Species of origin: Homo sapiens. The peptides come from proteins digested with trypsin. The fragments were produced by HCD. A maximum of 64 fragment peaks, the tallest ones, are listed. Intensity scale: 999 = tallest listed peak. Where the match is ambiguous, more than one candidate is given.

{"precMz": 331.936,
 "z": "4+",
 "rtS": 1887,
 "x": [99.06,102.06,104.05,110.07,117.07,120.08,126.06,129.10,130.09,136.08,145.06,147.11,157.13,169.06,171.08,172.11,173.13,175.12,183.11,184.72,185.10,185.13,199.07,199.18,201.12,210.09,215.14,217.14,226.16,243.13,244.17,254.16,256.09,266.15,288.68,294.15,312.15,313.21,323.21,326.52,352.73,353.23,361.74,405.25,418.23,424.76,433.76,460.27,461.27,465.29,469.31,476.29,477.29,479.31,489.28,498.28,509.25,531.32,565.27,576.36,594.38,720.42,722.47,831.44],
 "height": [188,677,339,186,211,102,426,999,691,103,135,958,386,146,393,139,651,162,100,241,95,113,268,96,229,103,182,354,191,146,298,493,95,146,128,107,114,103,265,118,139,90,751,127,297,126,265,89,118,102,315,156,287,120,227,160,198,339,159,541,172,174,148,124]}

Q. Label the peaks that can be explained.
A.
mz,ion
102.06,a1
129.10,y1-H2O
130.09,y1-NH3
147.11,y1
199.07,b2-H2O
312.15,b3-H2O
313.21,y5 2+
323.21,int PPK
361.74,y6 2+
405.25,y7 2+
424.76,y8-H2O 2+
433.76,y8 2+
469.31,y4
479.31,int RPPK
489.28,y9-H2O 2+
498.28,y9 2+
576.36,int PRPPK
722.47,y6

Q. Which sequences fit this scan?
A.
1. ESLEGSPRPPKK (near certain)

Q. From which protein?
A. Adipocyte enhancer-binding protein 1 (AEBP1, Q8IUX7), residues 108 to 119.

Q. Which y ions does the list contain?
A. y1, y4, y5, y6, y7, y8 and y9.

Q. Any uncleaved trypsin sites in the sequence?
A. 1 found, after K11.